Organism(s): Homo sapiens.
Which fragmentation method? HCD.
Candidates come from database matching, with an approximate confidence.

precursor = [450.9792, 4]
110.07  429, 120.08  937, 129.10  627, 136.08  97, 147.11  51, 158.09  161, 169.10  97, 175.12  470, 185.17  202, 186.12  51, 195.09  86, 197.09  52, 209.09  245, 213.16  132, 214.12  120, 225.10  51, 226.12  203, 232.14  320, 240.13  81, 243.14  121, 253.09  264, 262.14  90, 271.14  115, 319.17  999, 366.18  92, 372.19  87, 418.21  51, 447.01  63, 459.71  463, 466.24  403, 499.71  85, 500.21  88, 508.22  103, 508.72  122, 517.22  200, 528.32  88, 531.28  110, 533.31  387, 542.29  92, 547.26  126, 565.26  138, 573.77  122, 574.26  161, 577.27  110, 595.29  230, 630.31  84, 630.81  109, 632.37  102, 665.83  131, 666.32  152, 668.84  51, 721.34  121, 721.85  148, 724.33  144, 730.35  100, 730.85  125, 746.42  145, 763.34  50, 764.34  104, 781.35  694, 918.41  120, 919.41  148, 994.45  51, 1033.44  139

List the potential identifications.
[+43.0058]-AVKEALIDHGEEFSGR
Estimated probability: 99%

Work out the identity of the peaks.
110.07 (immonium H) | 120.08 (immonium F) | 158.09 (y1-NH3) | 175.12 (y1) | 186.12 (a2) | 195.09 (internal HG) | 214.12 (b2) | 225.10 (internal DH-CO) | 232.14 (y2) | 253.09 (internal DH) | 319.17 (y3) | 366.18 (internal IDH) | 459.71 (y8^2+) | 466.24 (y4) | 508.22 (y9-H2O^2+) | 508.72 (y9-H2O^2+ M+1) | 517.22 (y9^2+) | 542.29 (b5) | 573.77 (y10^2+) | 574.26 (y10^2+ M+1) | 577.27 (y5-H2O) | 595.29 (y5) | 630.31 (y11^2+) | 630.81 (y11^2+ M+1) | 665.83 (y12^2+) | 666.32 (y12^2+ M+1) | 721.34 (y13-H2O^2+) | 721.85 (y13-H2O^2+ M+1) | 724.33 (y6) | 730.35 (y13^2+) | 730.85 (y13^2+ M+1) | 763.34 (y7-H2O) | 781.35 (y7) | 918.41 (y8) | 1033.44 (y9)

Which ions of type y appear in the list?
y1, y2, y3, y4, y5, y6, y7, y8, y9, y10, y11, y12 and y13.

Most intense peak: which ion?
The signal at m/z 319.17 is annotated y3: the last 3 residues (SGR), charge 1+.

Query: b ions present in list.
b2 and b5.